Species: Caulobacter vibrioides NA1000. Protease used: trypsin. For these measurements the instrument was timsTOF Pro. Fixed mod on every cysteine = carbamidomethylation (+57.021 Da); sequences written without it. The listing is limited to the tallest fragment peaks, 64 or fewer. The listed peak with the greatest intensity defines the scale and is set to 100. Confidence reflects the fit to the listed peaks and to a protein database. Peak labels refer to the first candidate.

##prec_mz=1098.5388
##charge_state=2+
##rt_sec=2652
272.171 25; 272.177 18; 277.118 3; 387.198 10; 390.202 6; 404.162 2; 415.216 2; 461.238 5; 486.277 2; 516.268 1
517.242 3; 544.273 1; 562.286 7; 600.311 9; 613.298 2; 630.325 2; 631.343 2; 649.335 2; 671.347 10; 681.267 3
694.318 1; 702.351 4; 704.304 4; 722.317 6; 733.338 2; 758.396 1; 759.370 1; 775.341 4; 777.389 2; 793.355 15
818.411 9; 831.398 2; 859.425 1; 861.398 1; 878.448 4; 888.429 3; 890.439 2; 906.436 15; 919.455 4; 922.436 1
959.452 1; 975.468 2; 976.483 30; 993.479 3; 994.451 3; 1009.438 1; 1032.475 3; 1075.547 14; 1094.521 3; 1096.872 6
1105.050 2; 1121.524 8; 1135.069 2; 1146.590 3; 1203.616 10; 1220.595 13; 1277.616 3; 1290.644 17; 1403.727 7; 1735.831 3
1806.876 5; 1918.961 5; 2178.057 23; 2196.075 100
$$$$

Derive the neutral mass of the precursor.
Take the m/z, subtract 1.00728, multiply what remains by 2, and you get 2195.063 Da.

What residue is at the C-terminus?
Arginine, R.

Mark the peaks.
272.171: y2+, 387.198: y3+, 600.311: y5+, 671.347: y6+, 818.411: y7+, 919.455: y8+, 976.483: y9+, 1075.547: y10+, 1146.590: y11+, 1203.616: y12+, 1290.644: y13+, 1403.727: y14+, 1735.831: y17+, 1806.876: y18+, 277.118: b2+, 390.202: b3+, 461.238: b4+, 562.286: b5+, 722.317: b6+, 793.355: b7+, 906.436: b8+, 993.479: b9+, 1121.524: b11+, 1220.595: b12+, 1277.616: b13+, 959.452: y9-NH3+, 859.425: y17-H2O++, 544.273: b5-H2O+, 704.304: b6-H2O+, 775.341: b7-H2O+, 888.429: b8-H2O+, 975.468: b9-H2O+, 1032.475: b10-H2O+, 694.318: a6+, 878.448: a8+, 2196.075: prec+, 404.162: int. ATCA, 415.216: int. EIAT

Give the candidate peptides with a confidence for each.
FEIATCAISGAVGTFANVDPR
Assignment confidence: 0.99

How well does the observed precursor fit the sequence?
The m/z calculates to 1098.5413, so the error is -2.3 ppm.

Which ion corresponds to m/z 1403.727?
The peak at m/z 1403.727 is assigned to y14+, which represents the last 14 residues (ISGAVGTFANVDPR), charge 1+.

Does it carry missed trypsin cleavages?
There are none.